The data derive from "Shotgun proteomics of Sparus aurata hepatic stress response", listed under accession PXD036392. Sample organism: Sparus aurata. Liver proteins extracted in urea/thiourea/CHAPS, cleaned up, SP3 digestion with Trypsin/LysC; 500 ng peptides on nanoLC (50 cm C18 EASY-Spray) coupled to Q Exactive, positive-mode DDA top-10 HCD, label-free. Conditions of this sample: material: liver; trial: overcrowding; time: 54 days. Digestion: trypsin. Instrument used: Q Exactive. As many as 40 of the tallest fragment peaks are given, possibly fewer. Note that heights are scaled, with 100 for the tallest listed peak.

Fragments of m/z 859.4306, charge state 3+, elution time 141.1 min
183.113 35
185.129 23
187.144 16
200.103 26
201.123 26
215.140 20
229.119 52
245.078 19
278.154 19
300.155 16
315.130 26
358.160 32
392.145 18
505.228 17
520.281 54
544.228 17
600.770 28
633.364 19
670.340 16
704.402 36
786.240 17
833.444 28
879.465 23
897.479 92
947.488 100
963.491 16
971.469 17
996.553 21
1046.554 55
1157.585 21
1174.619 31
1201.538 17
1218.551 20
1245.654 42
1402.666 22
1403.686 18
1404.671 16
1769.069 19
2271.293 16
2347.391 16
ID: LDEFITHNM[Oxidation]TLAQVNEAIELMK (0.99)
Modified residues: oxidation on M9
Theoretical neutral mass: 2575.2662 Da
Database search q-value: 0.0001
From protein: Alcohol dehydrogenase 1 (LOC115566466, A0A671WN04)
Protein's organism: Sparus aurata
Peaks accounted for: {"947.488": "y(8)", "1046.554": "y(9)", "520.281": "y(4)", "229.119": "b(2)", "1245.654": "y(11)", "704.402": "y(6)", "358.160": "b(3)", "1174.619": "y(10)", "833.444": "y(7)", "600.770": "b(10)-H2O++", "315.130": "internal NEA", "201.123": "a(2)", "200.103": "internal AQ", "185.129": "internal LA", "1402.666": "b(12)", "1157.585": "y(10)-NH3", "1218.551": "b(10)", "215.140": "internal IT", "278.154": "y(2)", "245.078": "internal DE", "633.364": "y(5)", "392.145": "internal DEF", "971.469": "y(17)-NH3++", "505.228": "b(4)", "187.144": "internal IT-CO"}